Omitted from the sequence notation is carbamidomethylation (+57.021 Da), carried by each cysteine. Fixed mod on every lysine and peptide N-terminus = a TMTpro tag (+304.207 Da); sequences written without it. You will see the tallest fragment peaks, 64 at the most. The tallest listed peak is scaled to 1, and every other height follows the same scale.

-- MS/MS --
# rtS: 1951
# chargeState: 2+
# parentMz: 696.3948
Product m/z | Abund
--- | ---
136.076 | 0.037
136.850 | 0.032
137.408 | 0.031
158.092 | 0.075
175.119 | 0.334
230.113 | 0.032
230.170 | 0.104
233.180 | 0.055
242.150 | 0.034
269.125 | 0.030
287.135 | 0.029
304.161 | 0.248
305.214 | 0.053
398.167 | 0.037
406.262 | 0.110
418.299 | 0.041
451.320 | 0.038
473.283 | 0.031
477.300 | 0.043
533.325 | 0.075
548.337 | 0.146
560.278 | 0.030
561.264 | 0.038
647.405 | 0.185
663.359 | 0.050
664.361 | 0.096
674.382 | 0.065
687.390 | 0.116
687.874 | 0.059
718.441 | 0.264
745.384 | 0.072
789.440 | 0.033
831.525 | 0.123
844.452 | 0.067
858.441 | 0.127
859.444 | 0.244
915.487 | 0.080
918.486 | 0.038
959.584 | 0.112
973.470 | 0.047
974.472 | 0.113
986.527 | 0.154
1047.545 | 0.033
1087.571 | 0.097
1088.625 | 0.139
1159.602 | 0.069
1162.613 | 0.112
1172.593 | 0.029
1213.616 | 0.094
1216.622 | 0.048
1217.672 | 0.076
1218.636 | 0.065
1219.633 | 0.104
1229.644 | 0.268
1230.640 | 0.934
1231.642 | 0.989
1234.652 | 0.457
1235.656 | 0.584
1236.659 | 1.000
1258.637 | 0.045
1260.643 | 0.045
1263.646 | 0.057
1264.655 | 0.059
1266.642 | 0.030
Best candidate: TAAVALQEER
Chance of being right: 99%
PTMs: only the fixed ones
Chemical formula: C53[13C]7H103N15[15N]2O20
Matched intensity: 28%
Backbone bonds with an ion: 9 of 9
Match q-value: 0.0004
Taxon: Mus musculus
Measured neutral mass: 1390.775 Da
Matched peaks: 158.092 y1-NH3; 175.119 y1; 242.150 internal-AAV; 287.135 y2-NH3; 304.161 y2; 305.214 tag ion; 406.262 b1; 477.300 b2; 548.337 b3; 561.264 y4; 647.405 b4; 687.390 p-H2O++; 687.874 p-NH3++; 718.441 b5; 745.384 y6; 831.525 b6; 844.452 y7; 915.487 y8; 959.584 b7; 986.527 y9; 1088.625 b8; 1217.672 b9

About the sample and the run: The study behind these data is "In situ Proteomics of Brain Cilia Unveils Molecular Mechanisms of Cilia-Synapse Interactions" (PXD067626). Species of origin: Mus musculus. The sample: extract: streptavidin-enriched biotinylated proteins; fraction: fraction 2. Protein cleavage by trypsin. Fragmentation was done with HCD.